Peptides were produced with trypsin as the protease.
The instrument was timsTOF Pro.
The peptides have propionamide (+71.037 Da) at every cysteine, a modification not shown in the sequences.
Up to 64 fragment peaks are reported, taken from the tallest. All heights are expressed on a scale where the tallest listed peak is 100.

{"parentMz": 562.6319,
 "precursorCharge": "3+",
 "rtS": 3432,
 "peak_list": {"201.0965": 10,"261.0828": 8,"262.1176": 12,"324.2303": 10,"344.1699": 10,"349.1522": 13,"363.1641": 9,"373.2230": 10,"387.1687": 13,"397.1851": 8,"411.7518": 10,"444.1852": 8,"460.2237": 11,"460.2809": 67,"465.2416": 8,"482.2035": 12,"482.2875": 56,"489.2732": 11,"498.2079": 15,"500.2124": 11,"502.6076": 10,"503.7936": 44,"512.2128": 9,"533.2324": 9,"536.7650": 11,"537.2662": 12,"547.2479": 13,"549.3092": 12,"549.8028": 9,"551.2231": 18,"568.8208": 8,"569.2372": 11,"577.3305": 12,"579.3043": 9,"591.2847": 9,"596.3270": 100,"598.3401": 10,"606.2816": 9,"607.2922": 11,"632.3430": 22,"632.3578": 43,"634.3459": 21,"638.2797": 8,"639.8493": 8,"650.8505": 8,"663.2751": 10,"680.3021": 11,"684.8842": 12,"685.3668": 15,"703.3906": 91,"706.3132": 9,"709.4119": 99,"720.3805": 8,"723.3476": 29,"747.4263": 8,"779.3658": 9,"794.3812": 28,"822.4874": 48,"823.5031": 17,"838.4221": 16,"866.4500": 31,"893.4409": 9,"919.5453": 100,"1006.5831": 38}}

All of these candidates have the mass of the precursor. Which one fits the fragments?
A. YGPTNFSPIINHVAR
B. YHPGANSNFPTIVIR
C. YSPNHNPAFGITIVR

YGPTNFSPIINHVAR, candidate A.

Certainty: 99%
Peak annotations: y8 (919.5453), y5 (596.3270), y6 (709.4119), y8^2+ (460.2809), y4 (482.2875), y7 (822.4874), y9^2+ (503.7936), y9 (1006.5831), y11^2+ (634.3459), int(NFS) (349.1522), int(PTNFS) (547.2479), y12^2+ (684.8842), int(NF) (262.1176), y10^2+ (577.3305), b6 (680.3021), y13^3+ (489.2732), y7^2+ (411.7518), int(PII) (324.2303), b6-17 (663.2751), b5 (533.2324), int(TNF) (363.1641), y5-17 (579.3043), y10-17^2+ (568.8208)